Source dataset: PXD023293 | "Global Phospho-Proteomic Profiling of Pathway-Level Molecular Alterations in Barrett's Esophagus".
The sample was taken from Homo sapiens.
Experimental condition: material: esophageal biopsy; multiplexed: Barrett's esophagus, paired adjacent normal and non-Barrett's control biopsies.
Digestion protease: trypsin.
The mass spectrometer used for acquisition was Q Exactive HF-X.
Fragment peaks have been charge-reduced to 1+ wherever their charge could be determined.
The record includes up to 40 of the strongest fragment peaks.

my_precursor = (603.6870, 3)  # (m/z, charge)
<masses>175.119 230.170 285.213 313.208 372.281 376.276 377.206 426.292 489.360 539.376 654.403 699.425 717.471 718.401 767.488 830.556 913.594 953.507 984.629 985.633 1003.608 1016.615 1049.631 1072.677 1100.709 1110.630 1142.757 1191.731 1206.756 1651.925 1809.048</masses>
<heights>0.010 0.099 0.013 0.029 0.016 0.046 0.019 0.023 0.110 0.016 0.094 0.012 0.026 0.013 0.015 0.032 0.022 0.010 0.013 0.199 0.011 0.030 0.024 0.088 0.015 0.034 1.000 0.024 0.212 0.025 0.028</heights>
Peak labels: 175.119 = y1, 1110.630 = y7, 699.425 = b4, 1809.048 = p, 230.170 = tag ion
Best candidate: (tmt)-LLQN(deam)GK(tmt)LFC(cam)TR
Match confidence: low